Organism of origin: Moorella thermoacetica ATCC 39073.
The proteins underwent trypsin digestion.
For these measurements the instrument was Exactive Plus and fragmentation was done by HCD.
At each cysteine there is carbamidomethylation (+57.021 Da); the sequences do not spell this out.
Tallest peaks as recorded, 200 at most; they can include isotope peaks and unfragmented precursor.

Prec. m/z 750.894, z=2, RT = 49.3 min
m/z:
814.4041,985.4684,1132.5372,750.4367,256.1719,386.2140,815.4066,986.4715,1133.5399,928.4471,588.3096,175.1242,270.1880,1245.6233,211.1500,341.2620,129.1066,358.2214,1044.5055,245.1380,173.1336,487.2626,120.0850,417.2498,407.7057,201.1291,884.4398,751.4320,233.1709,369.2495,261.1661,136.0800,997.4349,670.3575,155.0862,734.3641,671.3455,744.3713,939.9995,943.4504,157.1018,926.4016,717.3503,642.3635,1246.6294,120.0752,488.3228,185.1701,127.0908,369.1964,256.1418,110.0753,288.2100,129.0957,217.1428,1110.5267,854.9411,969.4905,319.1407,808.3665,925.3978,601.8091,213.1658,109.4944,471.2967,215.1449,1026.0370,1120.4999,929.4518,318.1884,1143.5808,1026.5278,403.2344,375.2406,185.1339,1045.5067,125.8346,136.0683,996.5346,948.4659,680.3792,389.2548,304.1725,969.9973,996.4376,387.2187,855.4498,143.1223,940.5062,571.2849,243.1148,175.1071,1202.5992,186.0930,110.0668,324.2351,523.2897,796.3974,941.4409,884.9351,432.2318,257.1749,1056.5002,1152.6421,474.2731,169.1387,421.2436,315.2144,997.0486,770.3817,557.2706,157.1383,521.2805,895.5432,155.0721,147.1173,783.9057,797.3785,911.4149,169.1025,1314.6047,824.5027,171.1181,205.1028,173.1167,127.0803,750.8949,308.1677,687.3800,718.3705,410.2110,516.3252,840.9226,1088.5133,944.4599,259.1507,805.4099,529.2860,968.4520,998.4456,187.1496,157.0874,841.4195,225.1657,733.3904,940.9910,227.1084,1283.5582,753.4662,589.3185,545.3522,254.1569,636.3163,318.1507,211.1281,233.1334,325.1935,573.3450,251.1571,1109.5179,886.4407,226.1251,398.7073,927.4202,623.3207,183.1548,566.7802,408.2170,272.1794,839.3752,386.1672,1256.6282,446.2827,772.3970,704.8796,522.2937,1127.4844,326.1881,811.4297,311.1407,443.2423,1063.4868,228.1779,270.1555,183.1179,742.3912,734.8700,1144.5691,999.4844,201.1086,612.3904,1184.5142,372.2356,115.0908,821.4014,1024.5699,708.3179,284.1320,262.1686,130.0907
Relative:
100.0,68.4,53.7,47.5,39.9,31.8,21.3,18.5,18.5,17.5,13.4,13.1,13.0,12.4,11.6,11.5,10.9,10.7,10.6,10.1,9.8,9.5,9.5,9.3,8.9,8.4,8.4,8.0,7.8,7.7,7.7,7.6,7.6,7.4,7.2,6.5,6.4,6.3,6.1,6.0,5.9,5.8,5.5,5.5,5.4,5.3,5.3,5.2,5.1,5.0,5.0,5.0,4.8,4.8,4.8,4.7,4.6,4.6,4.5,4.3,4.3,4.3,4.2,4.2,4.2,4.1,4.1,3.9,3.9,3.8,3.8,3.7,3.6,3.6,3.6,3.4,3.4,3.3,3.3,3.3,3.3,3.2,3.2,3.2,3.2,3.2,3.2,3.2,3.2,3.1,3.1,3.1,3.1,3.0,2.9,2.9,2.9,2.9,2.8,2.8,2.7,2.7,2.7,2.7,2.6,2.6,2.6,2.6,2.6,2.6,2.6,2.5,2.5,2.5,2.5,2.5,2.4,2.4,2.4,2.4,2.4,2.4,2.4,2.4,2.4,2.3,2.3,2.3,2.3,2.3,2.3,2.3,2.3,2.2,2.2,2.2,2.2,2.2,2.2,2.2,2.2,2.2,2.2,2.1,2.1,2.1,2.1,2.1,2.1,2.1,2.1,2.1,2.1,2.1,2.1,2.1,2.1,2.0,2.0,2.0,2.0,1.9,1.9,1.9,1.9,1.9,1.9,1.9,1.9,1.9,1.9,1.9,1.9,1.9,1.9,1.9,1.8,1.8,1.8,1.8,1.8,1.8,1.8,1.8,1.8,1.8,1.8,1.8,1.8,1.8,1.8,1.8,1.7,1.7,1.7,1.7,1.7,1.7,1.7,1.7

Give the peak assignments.
319.1407	int(FGN)
369.2495	b4
386.2140	y4
387.2187	y4 isotope
407.7057	y8²⁺
417.2498	int(GVLF)
487.2626	y5
571.2849	y6-NH3
588.3096	y6
589.3185	y6 isotope
670.3575	b7-NH3
687.3800	b7
717.3503	y7
750.8949	precursor²⁺
796.3974	y8-H2O
797.3785	y8-NH3
814.4041	y8
815.4066	y8 isotope
911.4149	y9-NH3
928.4471	y9
929.4518	y9 isotope
985.4684	y10
986.4715	y10 isotope
1132.5372	y11
1133.5399	y11 isotope
1245.6233	y12
1246.6294	y12 isotope

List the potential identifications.
VGVLFGNPETTPGGR
Match confidence: 0.99
Alternative assignments: none found

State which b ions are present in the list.
b4 and b7.

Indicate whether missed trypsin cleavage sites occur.
It has none.

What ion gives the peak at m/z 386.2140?
m/z 386.2140 corresponds to y4, i.e. the last 4 residues (PGGR), charge 1+.